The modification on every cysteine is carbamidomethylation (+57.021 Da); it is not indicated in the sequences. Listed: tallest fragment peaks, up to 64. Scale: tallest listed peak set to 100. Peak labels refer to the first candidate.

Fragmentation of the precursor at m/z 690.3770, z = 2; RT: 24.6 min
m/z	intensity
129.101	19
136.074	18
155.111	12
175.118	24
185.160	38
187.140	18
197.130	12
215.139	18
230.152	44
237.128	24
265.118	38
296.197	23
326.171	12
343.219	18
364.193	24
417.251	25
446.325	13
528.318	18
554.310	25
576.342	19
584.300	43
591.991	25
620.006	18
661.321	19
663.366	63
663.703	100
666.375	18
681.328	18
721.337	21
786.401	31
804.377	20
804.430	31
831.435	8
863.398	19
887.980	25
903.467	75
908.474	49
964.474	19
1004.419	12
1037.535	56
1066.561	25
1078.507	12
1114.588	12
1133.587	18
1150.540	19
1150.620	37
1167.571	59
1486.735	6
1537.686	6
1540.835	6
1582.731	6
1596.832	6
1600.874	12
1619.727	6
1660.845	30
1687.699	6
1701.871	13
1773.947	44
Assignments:
mz,ion
576.342,y5
1037.535,y9
1150.620,y10
230.152,b2
804.430,b7
1133.587,y10-17
Putative peptide: TKIEGFQTQISK
Confidence in the match: highly likely, 90%
Lower-ranked matches: -
Modified residues: none | Precursor error: -4.5 ppm | Matched intensity: 14% | Bonds covered: 3 of 11 | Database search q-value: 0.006 | Residues the ladder does not order: T1-K2, E4-Q7, T8-K12

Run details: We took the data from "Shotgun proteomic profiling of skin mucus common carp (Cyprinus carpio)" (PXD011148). Material from Cyprinus carpio was analysed. Conditions of this sample: material: skin mucus; treatment: Ichthyophthirius multifiliis exposure by cohabitation; time: 9 days post-exposure; group: exposed 9 days. The digesting enzyme was trypsin. Run on TripleTOF 5600.